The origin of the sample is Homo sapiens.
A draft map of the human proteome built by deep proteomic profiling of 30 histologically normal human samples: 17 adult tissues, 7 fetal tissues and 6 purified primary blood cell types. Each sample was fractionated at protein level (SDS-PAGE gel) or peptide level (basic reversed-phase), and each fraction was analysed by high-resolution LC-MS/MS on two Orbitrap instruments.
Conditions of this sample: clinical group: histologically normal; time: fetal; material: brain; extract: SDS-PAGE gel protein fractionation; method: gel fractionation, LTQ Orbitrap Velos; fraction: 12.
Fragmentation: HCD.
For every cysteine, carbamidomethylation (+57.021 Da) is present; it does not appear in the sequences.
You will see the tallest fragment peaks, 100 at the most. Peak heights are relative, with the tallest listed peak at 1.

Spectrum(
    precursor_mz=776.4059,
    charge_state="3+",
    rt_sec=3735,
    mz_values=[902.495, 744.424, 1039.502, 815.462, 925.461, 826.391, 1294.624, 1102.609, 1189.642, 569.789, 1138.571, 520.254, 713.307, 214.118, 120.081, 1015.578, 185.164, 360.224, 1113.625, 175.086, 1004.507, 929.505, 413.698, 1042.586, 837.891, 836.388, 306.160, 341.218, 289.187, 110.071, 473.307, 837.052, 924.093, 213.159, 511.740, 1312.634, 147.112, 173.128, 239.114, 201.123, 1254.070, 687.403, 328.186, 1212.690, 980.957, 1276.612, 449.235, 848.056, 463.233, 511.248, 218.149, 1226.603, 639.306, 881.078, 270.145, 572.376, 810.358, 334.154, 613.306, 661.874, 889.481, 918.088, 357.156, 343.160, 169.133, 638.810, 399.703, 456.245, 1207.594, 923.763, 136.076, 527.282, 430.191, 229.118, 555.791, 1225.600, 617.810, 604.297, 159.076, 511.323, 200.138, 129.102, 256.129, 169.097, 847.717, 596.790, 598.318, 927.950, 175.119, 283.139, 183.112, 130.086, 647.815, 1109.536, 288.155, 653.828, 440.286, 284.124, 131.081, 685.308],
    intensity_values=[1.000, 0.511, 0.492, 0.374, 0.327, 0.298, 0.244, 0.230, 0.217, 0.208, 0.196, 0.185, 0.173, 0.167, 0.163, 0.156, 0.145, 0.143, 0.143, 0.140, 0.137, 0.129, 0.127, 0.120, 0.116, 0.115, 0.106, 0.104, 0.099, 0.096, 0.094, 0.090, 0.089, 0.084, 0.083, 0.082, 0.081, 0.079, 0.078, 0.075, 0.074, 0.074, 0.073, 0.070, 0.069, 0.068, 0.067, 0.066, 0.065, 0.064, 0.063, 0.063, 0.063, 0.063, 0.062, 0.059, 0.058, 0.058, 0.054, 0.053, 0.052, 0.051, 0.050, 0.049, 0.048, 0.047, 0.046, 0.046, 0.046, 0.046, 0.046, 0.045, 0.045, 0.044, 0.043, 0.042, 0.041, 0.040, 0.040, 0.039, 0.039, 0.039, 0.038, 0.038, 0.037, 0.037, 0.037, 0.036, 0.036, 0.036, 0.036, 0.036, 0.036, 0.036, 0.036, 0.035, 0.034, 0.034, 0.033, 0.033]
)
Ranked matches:
  (ac)-HCPIYLVNVSSISAGDVIAAAK 0.99
Mods: acetylation on the N-terminus
Calculated monoisotopic mass: 2326.1991 Da
Error: -1.4 ppm
Bond coverage: 18 of 21
Neutral mass: 2326.196 Da
Order taken from the database: H1-I4
Marked peaks: y10 = 902.495, y8 = 744.424, b8 = 1039.502, y9 = 815.462, b7 = 925.461, b6 = 826.391, b11-H2O = 1294.624, y12 = 1102.609, y13 = 1189.642, b9(2+) = 569.789, b9 = 1138.571, b8(2+) = 520.254, b5 = 713.307, internal-VN = 214.118, y11 = 1015.578, internal-LV-CO = 185.164, y4 = 360.224, b6(2+) = 413.698, y3 = 289.187, immonium H = 110.071, y5 = 473.307, internal-LV = 213.159, b8-NH3(2+) = 511.740, b11 = 1312.634, y1 = 147.112, y2-NH3 = 201.123, y7 = 687.403, internal-DVI = 328.186, b7(2+) = 463.233, b8-H2O(2+) = 511.248, y2 = 218.149, internal-SSI-H2O = 270.145, y6 = 572.376, b10(2+) = 613.306, y18(2+) = 889.481, b5(2+) = 357.156, internal-AGDV = 343.160, b10-H2O = 1207.594, immonium Y = 136.076, b10 = 1225.600, b10-H2O(2+) = 604.297, internal-SA = 159.076, y2-H2O = 200.138, y1-H2O = 129.102, b17(2+) = 927.950, y1-NH3 = 130.086, b11-H2O(2+) = 647.815, internal-SSI = 288.155, internal-SA-CO = 131.081, a5 = 685.308